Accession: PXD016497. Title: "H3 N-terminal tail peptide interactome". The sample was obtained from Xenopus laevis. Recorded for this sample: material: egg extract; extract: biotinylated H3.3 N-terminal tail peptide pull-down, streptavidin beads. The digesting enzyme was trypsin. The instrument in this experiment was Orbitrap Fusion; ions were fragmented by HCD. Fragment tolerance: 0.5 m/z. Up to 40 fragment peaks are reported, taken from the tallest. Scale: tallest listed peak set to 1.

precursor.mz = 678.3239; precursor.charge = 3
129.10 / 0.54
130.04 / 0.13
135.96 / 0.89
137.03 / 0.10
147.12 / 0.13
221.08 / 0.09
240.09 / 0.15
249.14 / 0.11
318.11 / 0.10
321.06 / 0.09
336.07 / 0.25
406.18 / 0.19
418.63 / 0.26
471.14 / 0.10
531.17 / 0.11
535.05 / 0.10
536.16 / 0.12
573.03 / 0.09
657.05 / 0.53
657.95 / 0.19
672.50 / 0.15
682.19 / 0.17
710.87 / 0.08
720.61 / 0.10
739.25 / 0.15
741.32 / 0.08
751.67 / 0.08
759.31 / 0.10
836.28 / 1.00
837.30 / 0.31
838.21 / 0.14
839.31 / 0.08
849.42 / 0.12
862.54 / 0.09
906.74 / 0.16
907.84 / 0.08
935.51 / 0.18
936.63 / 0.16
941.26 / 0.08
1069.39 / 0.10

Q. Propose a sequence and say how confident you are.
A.
  YGDYNKEAQKPGYLSGDK: 0.99

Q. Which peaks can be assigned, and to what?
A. {"129.10": "y1-H2O", "135.96": "imm Y", "147.12": "y1", "221.08": "b2", "318.11": "b3-H2O", "336.07": "b3", "406.18": "y4", "418.63": "y8++", "471.14": "b8++ or a4", "535.05": "b9++", "672.50": "prec-H2O+++", "682.19": "y6", "710.87": "y13++", "739.25": "y7", "741.32": "b6", "836.28": "y8", "837.30": "y8 13C", "906.74": "y16++", "941.26": "b8", "1069.39": "b9"}

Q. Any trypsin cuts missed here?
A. 1, after K6.

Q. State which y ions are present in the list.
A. y1, y4, y6, y7, y8, y13 and y16.